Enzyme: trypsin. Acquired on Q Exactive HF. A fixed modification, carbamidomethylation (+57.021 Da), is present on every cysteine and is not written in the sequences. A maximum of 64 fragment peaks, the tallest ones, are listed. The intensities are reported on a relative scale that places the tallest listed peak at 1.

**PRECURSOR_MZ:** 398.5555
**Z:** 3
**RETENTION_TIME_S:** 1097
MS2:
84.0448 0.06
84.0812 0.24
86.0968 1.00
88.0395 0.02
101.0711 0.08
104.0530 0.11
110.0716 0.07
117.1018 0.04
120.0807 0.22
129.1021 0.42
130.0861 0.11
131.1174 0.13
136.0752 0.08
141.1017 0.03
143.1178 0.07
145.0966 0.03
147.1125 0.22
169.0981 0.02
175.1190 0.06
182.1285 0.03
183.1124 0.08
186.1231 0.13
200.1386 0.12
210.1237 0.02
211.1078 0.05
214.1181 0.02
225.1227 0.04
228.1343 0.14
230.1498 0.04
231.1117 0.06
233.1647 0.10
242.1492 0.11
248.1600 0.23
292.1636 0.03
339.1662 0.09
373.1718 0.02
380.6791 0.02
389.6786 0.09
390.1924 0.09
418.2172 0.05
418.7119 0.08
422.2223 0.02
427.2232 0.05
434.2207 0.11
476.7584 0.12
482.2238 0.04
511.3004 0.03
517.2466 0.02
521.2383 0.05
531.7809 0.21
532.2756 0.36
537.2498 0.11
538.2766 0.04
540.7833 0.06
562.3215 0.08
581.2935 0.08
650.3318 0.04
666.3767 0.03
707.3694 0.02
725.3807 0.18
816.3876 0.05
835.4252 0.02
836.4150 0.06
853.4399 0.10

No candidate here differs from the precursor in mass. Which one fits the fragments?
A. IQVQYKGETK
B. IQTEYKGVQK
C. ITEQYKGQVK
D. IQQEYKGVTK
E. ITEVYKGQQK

Option A: IQVQYKGETK. b and y ions with a match: 10 for A, 4 for B, 2 for C, 5 for D and 2 for E.

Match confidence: secure
Fragment ions:
84.0448 → Imm-E-H2O
84.0812 → Imm-K-NH3
86.0968 → Imm-L/I
101.0711 → Imm-Q
129.1021 → y1-H2O
130.0861 → y1-NH3
136.0752 → Imm-Y
147.1125 → y1
186.1231 → int. KG
200.1386 → int. QV-CO
225.1227 → b2-NH3
228.1343 → int. QV
230.1498 → y2-H2O
242.1492 → b2
248.1600 → y2
292.1636 → int. YK
418.2172 → y7-H2O++
418.7119 → y7-NH3++
427.2232 → y7++
434.2207 → y4
476.7584 → y8++
531.7809 → y9-H2O++
532.2756 → y9-NH3++
540.7833 → y9++
562.3215 → y5
707.3694 → y6-H2O
725.3807 → y6
835.4252 → y7-H2O
836.4150 → y7-NH3
853.4399 → y7